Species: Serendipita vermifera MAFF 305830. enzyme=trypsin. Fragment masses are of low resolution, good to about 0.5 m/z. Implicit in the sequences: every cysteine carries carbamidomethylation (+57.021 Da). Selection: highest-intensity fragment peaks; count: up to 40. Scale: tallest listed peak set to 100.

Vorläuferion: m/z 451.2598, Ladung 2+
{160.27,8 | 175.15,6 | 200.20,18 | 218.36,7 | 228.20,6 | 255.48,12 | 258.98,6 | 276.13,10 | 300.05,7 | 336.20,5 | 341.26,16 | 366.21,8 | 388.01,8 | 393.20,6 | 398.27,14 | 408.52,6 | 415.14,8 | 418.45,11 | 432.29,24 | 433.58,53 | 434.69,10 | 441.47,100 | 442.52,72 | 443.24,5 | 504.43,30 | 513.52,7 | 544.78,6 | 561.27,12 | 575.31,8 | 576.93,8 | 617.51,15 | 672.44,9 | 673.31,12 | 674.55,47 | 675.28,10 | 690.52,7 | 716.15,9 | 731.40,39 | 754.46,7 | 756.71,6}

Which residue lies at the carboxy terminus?
R (arginine).

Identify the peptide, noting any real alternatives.
GINLDLTR
Match confidence: 0.99

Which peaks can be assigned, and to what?
175.15: y1+, 276.13: y2+, 504.43: y4+, 617.51: y5+, 731.40: y6+, 366.21: y6++, 398.27: b4+, 513.52: b5+

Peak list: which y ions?
y1, y2, y4, y5 and y6.

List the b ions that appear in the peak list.
b4 and b5.

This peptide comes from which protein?
Glycoside hydrolase family 55 protein (M408DRAFT_325674, A0A0C2X831), residues 177 to 184.